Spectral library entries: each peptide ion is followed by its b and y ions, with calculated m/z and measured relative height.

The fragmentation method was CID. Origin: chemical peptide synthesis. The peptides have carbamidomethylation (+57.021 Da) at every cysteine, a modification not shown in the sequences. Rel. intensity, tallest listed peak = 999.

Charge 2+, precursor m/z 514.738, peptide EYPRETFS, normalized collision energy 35
> 253.12 456 <y2>
> 293.11 280 <b2>
> 354.17 53 <y3>
> 368.68 614 <y6²⁺>
> 388.68 35 <b6²⁺>
> 390.17 18 <b3>
> 450.22 88 <y7²⁺>
> 462.22 456 <b7²⁺>
> 483.21 210 <y4>
> 546.27 53 <b4>
> 639.31 53 <y5>
> 736.36 999 <y6>
> 776.36 105 <b6>
> 923.43 53 <b7>

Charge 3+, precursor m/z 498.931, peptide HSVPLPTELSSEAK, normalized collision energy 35
> 211.11 38 <b4²⁺>
> 218.15 113 <y2>
> 225.10 19 <b2>
> 324.17 57 <b3>
> 347.19 19 <y3>
> 366.71 38 <b7²⁺>
> 421.22 57 <b4>
> 431.23 57 <b8²⁺>
> 434.22 75 <y4>
> 481.25 339 <y9²⁺>
> 487.77 999 <b9²⁺>
> 521.26 151 <y5>
> 531.28 113 <b10²⁺>
> 534.30 471 <b5>
> 634.34 132 <y6>
> 639.32 38 <b12²⁺>
> 674.84 94 <b13²⁺>
> 763.38 19 <y7>
> 861.45 19 <b8>
> 864.43 19 <y8>

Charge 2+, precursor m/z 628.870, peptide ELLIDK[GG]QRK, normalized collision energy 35
> 243.13 350 <b2>
> 303.21 140 <y2>
> 337.21 250 <y4²⁺>
> 356.22 350 <b3>
> 394.72 140 <y5²⁺>
> 413.74 40 <b6²⁺>
> 431.27 130 <y3>
> 451.26 639 <y6²⁺>
> 469.30 30 <b4>
> 477.77 30 <b7²⁺>
> 507.81 969 <y7²⁺>
> 555.82 180 <b8²⁺>
> 564.35 340 <y8²⁺>
> 584.33 210 <b5>
> 673.41 889 <y4>
> 788.44 999 <y5>
> 826.47 60 <b6>
> 901.52 529 <y6>
> 954.53 40 <b7>
> 1014.61 240 <y7>
> 1110.63 130 <b8>

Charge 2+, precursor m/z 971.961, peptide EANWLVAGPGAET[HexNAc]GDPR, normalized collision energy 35
> 272.17 90 <y2>
> 387.20 10 <y3>
> 444.22 30 <y4>
> 501.21 40 <b4>
> 551.75 30 <y9²⁺>
> 614.29 170 <b5>
> 615.78 30 <y11²⁺>
> 713.36 380 <b6>
> 748.35 40 <y5>
> 784.40 450 <b7>
> 814.90 20 <y14²⁺>
> 841.42 370 <b8>
> 871.92 999 <y15²⁺>
> 877.39 80 <y6>
> 938.47 20 <b9>
> 948.43 30 <y7>
> 995.49 30 <b10>
> 1005.45 10 <y8>
> 1066.53 100 <b11>
> 1102.50 430 <y9>
> 1159.52 629 <y10>
> 1195.57 100 <b12>
> 1230.56 450 <y11>
> 1329.63 160 <y12>
> 1442.71 50 <y13>
> 1499.70 10 <b13>
> 1671.75 130 <b15>
> 1742.83 20 <y15>